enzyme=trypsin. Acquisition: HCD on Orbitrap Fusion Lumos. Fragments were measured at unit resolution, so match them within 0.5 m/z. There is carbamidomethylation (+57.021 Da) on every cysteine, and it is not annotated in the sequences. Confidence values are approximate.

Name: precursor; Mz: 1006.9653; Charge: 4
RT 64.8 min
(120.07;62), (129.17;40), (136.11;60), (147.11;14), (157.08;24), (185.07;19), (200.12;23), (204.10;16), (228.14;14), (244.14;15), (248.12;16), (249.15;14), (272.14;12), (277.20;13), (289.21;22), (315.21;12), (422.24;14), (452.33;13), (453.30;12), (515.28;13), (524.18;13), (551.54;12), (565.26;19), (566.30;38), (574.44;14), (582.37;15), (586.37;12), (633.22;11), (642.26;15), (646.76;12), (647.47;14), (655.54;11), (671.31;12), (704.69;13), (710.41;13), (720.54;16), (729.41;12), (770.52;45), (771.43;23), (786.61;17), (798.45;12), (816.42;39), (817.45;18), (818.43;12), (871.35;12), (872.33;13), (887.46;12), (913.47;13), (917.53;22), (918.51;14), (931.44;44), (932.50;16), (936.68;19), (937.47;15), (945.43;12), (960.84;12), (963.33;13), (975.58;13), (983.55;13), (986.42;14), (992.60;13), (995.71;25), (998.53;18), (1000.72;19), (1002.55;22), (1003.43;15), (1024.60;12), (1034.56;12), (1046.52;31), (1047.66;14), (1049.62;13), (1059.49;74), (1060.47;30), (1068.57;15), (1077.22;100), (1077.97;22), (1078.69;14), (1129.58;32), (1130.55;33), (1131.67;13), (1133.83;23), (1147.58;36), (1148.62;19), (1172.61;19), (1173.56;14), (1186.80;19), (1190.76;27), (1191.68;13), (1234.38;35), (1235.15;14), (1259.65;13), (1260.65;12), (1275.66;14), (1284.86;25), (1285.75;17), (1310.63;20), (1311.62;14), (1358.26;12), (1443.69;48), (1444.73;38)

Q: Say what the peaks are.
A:
147.11	y(1)
248.12	y(2)
452.33	y(4)
566.30	y(5)
729.41	y(6)
816.42	y(7)
931.44	y(8)
1059.49	y(10)
1172.61	y(11)
1259.65	y(12)
1443.69	y(14)
786.61	y(15)²⁺
995.71	y(18)²⁺
1077.22	y(19)²⁺
1133.83	y(20)²⁺
1190.76	y(21)²⁺
1234.38	y(22)²⁺
1284.86	y(23)²⁺
1358.26	y(24)²⁺
185.07	b(2)
671.31	b(6)
770.52	b(7)
917.53	b(8)
1046.52	b(9)
574.44	b(10)²⁺
1310.63	b(11)
129.17	y(1)-H2O
913.47	y(8)-H2O
1129.58	b(10)-H2O
1130.55	b(10)-NH3
157.08	a(2)
272.14	a(3)
1147.58	b(10) or b(19)²⁺
120.07	imm F
136.11	imm Y
771.43	b(7) isotope
817.45	y(7) isotope
918.51	b(8) isotope
932.50	y(8) isotope
1047.66	b(9) isotope
1060.47	y(10) isotope
1131.67	b(10)-NH3 isotope
1173.56	y(11) isotope
1260.65	y(12) isotope
1311.62	b(11) isotope
1444.73	y(14) isotope

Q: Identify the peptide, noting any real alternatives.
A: ALDEKNVFETYFTSNIYEECKPSSIGADSYNGFTK
Confidence: 99%

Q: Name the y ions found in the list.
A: y1, y2, y4, y5, y6, y7, y8, y10, y11, y12, y14, y15, y18, y19, y20, y21, y22, y23 and y24.